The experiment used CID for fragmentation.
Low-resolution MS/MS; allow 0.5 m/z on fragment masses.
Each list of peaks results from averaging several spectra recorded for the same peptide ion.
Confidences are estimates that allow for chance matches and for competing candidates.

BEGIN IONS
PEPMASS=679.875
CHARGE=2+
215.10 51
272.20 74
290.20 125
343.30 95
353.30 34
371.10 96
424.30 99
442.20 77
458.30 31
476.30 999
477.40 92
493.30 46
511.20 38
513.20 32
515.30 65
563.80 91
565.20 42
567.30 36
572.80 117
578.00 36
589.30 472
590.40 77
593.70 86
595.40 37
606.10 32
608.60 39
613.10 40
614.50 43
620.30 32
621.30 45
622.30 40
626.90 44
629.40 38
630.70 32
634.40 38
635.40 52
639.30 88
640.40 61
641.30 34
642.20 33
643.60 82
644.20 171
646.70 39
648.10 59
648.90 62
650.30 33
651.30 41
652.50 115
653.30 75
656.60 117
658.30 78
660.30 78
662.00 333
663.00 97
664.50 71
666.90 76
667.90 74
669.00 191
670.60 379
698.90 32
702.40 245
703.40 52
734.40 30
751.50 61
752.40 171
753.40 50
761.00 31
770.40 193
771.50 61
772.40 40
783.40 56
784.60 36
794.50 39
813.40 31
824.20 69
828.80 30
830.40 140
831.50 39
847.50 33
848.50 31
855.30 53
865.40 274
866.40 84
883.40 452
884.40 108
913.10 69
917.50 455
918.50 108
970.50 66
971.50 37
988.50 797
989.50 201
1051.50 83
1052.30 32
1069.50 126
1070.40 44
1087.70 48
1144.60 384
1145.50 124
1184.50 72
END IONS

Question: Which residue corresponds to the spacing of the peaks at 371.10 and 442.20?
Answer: Difference 71.10, in line with alanine (A) (residue mass 71.04).

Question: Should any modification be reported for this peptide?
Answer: The answer is no.

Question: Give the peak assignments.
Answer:
290.20 → y2 +DR
476.30 → y3 +W
589.30 → y4 +I
702.40 → y5 +L
830.40 → y6 +Q
917.50 → y7 +S
988.50 → y8 +A
1144.60 → y10 +GV
572.80 → y10++
215.10 → b2 +TL
272.20 → b3 +G
371.10 → b4 +V
442.20 → b5 +A
770.40 → b8 +SQL
883.40 → b9 +I
1069.50 → b10 +W
458.30 → y3-H2O
813.40 → y6-NH3
970.50 → y8-H2O
563.80 → y10-H2O++
353.30 → b4-H2O
424.30 → b5-H2O
511.20 → b6-H2O
639.30 → b7-H2O
752.40 → b8-H2O
1051.50 → b10-H2O
343.30 → a4
670.60 → precursor-H2O++
477.40 → y3 isotope
590.40 → y4 isotope
703.40 → y5 isotope
771.50 → b8 isotope
831.50 → y6 isotope
884.40 → b9 isotope
918.50 → y7 isotope
989.50 → y8 isotope
1052.30 → b10-H2O isotope
1070.40 → b10 isotope
1145.50 → y10 isotope

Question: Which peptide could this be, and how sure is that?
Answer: TLGVASQLIWDR - almost certain, 99%